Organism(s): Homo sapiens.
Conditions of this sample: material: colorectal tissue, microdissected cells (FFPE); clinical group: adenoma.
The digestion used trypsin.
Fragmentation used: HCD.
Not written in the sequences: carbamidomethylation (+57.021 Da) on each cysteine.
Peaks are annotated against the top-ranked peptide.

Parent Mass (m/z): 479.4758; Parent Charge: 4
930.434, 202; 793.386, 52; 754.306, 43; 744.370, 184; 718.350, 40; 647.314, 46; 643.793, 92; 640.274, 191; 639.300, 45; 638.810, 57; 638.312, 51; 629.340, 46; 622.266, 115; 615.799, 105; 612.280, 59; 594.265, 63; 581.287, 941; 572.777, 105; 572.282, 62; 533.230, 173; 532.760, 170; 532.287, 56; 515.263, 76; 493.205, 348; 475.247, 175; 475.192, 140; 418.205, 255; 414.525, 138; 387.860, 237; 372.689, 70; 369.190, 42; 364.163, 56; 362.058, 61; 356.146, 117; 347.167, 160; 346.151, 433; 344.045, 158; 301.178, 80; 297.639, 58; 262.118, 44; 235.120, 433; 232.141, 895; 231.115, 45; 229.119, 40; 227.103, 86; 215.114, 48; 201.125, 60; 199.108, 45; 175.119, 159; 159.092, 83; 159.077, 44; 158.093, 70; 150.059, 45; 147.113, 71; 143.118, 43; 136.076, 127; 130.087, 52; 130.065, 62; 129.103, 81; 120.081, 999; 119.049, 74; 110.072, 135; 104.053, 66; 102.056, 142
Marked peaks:
mz,ion
175.119,y1
232.141,y2
347.167,y3
418.205,y4
533.230,y5
793.386,y7
475.247,y8(2+)
532.760,y9(2+)
581.287,y10(2+)
387.860,y10(3+)
638.312,y11(2+)
235.120,b2
364.163,b3
493.205,b4
640.274,b5
158.093,y1-17
215.114,y2-17
572.282,y10-18(2+)
572.777,y10-17(2+)
346.151,b3-18
475.192,b4-18
622.266,b5-18
612.280,a5
199.108,internal-PE-28
201.125,internal-LD-28
227.103,internal-PE
229.119,internal-LD
262.118,internal-FN
356.146,internal-PEE
369.190,internal-PDR
532.287,internal-DRFL
629.340,internal-PDRFL
744.370,internal-PDRFLD
102.056,immonium E
110.072,immonium H
120.081,immonium F
638.810,y11(2+) isotope
Top candidate: HPEEFNPDRFLDADGR [99%]
PTMs: none; Elemental formula: C83H119N25O28; Explained intensity: 78%; Bond coverage: 13 of 15; From protein: Cytochrome P450 2S1 (CYP2S1, Q96SQ9); Position in protein: 408-423; Species: Homo sapiens; Residues the ladder does not order: H1-P2, F10-L11